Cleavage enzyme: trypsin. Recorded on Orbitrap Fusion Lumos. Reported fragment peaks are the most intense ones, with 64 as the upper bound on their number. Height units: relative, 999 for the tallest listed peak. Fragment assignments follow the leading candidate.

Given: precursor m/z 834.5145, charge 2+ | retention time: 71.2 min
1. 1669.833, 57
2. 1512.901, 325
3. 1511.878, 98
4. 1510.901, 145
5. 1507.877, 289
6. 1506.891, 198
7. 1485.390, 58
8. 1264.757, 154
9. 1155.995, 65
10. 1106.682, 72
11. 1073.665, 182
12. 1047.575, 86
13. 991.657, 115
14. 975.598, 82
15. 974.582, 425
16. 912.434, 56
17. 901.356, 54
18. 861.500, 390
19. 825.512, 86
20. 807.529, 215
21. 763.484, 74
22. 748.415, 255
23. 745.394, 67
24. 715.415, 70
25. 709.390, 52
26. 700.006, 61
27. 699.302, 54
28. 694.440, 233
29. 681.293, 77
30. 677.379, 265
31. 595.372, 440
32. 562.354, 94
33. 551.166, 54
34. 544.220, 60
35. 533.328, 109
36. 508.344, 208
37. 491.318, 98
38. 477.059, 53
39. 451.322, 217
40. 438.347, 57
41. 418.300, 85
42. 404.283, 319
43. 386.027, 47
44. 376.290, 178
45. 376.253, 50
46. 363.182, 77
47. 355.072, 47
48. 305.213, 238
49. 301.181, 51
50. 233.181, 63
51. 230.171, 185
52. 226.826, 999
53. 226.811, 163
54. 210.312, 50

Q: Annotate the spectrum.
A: 451.322 is y1 +K[TMTpro], 508.344 is y2 +G, 595.372 is y3 +S, 694.440 is y4 +V, 807.529 is y5 +L, 991.657 is y7 +AL, 1106.682 is y8 +D, 1264.757 is y10 +SA, 404.283 is b1 +[TMTpro]-V, 491.318 is b2 +S, 562.354 is b3 +A, 677.379 is b4 +D, 748.415 is b5 +A, 861.500 is b6 +L, 974.582 is b7 +L, 1073.665 is b8 +V, 376.290 is a1, 825.512 is precursor-H2O(2+), 305.213 is whole tag

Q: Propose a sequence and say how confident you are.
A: [TMTpro]-VSADALLVSGK[TMTpro] [almost certain]

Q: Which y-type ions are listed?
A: y1, y2, y3, y4, y5, y7, y8 and y10.

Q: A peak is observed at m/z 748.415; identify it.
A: The peak at m/z 748.415 is b5: the first 5 residues (VSADA), charge 1+.